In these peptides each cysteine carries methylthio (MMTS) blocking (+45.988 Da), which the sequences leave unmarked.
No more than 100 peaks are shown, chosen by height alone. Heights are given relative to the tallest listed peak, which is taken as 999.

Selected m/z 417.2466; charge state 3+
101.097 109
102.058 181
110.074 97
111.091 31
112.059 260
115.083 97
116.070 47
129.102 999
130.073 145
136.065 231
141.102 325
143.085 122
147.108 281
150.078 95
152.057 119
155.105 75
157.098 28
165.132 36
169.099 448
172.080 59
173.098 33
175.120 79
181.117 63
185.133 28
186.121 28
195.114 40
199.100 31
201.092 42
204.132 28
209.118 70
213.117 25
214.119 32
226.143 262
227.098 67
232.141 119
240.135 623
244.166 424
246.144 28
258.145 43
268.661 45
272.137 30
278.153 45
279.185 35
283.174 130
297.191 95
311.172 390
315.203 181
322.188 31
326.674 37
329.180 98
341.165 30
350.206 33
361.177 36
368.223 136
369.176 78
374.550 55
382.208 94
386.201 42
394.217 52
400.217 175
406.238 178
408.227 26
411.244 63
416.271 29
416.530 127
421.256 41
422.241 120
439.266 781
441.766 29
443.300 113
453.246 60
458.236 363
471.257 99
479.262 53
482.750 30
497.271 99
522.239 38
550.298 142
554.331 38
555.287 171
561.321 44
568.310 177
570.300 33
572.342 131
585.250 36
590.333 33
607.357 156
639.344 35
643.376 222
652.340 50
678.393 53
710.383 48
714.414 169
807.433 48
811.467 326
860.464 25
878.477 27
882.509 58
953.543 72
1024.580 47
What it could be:
#1 KPAAAPAAEKAPK 99%
Modifications: none | Theoretical neutral mass: 1248.7190 Da | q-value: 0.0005 | Source protein: Large ribosomal subunit protein uL6 N-terminal domain-containing protein (KY290_006873, A0ABQ7W3Z1) | Residues: 47-59 | Protein's organism: Solanum tuberosum
Ion assignments: [(244.17, "y2"), (315.20, "y3"), (443.30, "y4"), (572.34, "y5"), (643.38, "y6"), (714.41, "y7"), (811.47, "y8"), (406.24, "y8++"), (882.51, "y9"), (953.54, "y10"), (1024.58, "y11"), (561.32, "y12++"), (374.55, "y12+++"), (297.19, "b3"), (439.27, "b5"), (268.66, "b6++"), (607.36, "b7"), (678.39, "b8"), (807.43, "b9"), (129.10, "y1-H2O"), (554.33, "y5-H2O"), (279.19, "b3-H2O"), (421.26, "b5-H2O"), (422.24, "b5-NH3"), (590.33, "b7-NH3"), (411.24, "parent-H2O+++"), (214.12, "internal-AAA"), (240.14, "internal-PAA"), (311.17, "internal-PAAA"), (329.18, "internal-AEK"), (369.18, "internal-PAAE"), (400.22, "internal-AAEK"), (408.23, "internal-PAAAP"), (479.26, "internal-PAAAPA"), (497.27, "internal-PAAEK"), (568.31, "internal-PAAEKA")]

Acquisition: The sample under study is from Solanum tuberosum. The digestion used trypsin. The instrument was Q Exactive.